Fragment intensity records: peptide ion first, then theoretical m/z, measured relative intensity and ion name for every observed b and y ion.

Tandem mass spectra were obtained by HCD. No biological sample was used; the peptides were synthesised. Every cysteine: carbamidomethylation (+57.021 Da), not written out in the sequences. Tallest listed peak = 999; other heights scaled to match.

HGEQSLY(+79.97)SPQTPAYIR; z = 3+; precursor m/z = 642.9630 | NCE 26
mz:175.119, intensity:30, ann:y(1)
mz:195.088, intensity:20, ann:b(2)
mz:310.182, intensity:380, ann:y(5)++
mz:360.706, intensity:100, ann:y(6)++
mz:448.171, intensity:200, ann:b(7)++
mz:451.266, intensity:60, ann:y(3)
mz:452.189, intensity:60, ann:b(4)
mz:473.261, intensity:410, ann:y(8)++
mz:491.687, intensity:70, ann:b(8)++
mz:516.777, intensity:90, ann:y(9)++
mz:522.303, intensity:60, ann:y(4)
mz:539.221, intensity:100, ann:b(5)
mz:540.213, intensity:60, ann:b(9)++
mz:604.243, intensity:70, ann:b(10)++
mz:619.356, intensity:999, ann:y(5)
mz:652.305, intensity:340, ann:b(6)
mz:654.766, intensity:270, ann:b(11)++
mz:720.404, intensity:559, ann:y(6)
mz:738.350, intensity:70, ann:y(12)++
mz:848.462, intensity:80, ann:y(7)
mz:895.335, intensity:380, ann:b(7)
mz:945.515, intensity:220, ann:y(8)
mz:982.367, intensity:659, ann:b(8)
mz:1032.547, intensity:90, ann:y(9)
mz:1207.478, intensity:120, ann:b(10)
mz:1275.577, intensity:20, ann:y(10)
mz:1308.526, intensity:30, ann:b(11)

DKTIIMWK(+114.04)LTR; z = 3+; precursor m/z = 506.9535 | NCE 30
mz:175.119, intensity:170, ann:y(1)
mz:195.129, intensity:10, ann:y(3)++
mz:244.129, intensity:170, ann:b(2)
mz:276.167, intensity:420, ann:y(2)
mz:316.198, intensity:130, ann:y(4)++
mz:345.177, intensity:120, ann:b(3)
mz:351.696, intensity:10, ann:b(6)++
mz:389.251, intensity:999, ann:y(3)
mz:409.238, intensity:450, ann:y(5)++
mz:458.261, intensity:310, ann:b(4)
mz:474.758, intensity:270, ann:y(6)++
mz:531.300, intensity:80, ann:y(7)++
mz:565.805, intensity:80, ann:b(8)++
mz:571.345, intensity:400, ann:b(5)
mz:587.842, intensity:10, ann:y(8)++
mz:622.347, intensity:40, ann:b(9)++
mz:631.389, intensity:939, ann:y(4)
mz:638.366, intensity:30, ann:y(9)++
mz:702.385, intensity:280, ann:b(6)
mz:817.468, intensity:739, ann:y(5)
mz:888.465, intensity:90, ann:b(7)
mz:948.508, intensity:300, ann:y(6)
mz:1061.592, intensity:100, ann:y(7)
mz:1130.603, intensity:10, ann:b(8)

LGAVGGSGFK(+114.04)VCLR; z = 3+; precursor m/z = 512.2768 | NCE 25
mz:171.113, intensity:350, ann:b(2)
mz:175.119, intensity:60, ann:y(1)
mz:242.150, intensity:310, ann:b(3)
mz:288.203, intensity:30, ann:y(2)
mz:341.218, intensity:60, ann:b(4)
mz:395.224, intensity:90, ann:y(5)++
mz:448.234, intensity:210, ann:y(3)
mz:468.758, intensity:50, ann:y(6)++
mz:494.764, intensity:10, ann:b(10)++
mz:497.269, intensity:70, ann:y(7)++
mz:540.785, intensity:140, ann:y(8)++
mz:547.302, intensity:270, ann:y(4)
mz:569.295, intensity:170, ann:y(9)++
mz:597.806, intensity:999, ann:y(10)++
mz:599.315, intensity:10, ann:b(8)
mz:647.340, intensity:509, ann:y(11)++
mz:682.859, intensity:410, ann:y(12)++
mz:711.370, intensity:919, ann:y(13)++
mz:746.383, intensity:10, ann:b(9)
mz:789.440, intensity:130, ann:y(5)
mz:936.508, intensity:40, ann:y(6)
mz:993.530, intensity:60, ann:y(7)
mz:1080.562, intensity:30, ann:y(8)
mz:1137.583, intensity:20, ann:y(9)
mz:1194.605, intensity:60, ann:y(10)

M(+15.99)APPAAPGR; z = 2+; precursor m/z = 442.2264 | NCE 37
mz:175.119, intensity:50, ann:y(1)
mz:219.080, intensity:100, ann:b(2)
mz:284.664, intensity:689, ann:y(6)++
mz:316.133, intensity:40, ann:b(3)
mz:329.193, intensity:190, ann:y(3)
mz:333.190, intensity:490, ann:y(7)++
mz:400.230, intensity:170, ann:y(4)
mz:471.267, intensity:300, ann:y(5)
mz:568.320, intensity:999, ann:y(6)
mz:665.373, intensity:689, ann:y(7)
mz:736.410, intensity:30, ann:y(8)

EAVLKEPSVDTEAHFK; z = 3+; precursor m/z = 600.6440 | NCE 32
mz:147.113, intensity:290, ann:y(1)
mz:201.087, intensity:320, ann:b(2)
mz:294.181, intensity:200, ann:y(2)
mz:300.155, intensity:160, ann:b(3)
mz:366.687, intensity:130, ann:y(6)++
mz:424.201, intensity:150, ann:y(7)++
mz:431.240, intensity:220, ann:y(3)
mz:502.277, intensity:290, ann:y(4)
mz:517.251, intensity:30, ann:y(9)++
mz:565.777, intensity:150, ann:y(10)++
mz:631.320, intensity:240, ann:y(5)
mz:670.377, intensity:90, ann:b(6)
mz:694.346, intensity:300, ann:y(12)++
mz:732.367, intensity:519, ann:y(6)
mz:750.888, intensity:170, ann:y(13)++
mz:800.422, intensity:100, ann:y(14)++
mz:847.394, intensity:999, ann:y(7)
mz:854.462, intensity:120, ann:b(8)
mz:946.463, intensity:220, ann:y(8)
mz:1033.495, intensity:110, ann:y(9)
mz:1068.557, intensity:30, ann:b(10)
mz:1130.548, intensity:430, ann:y(10)
mz:1259.590, intensity:120, ann:y(11)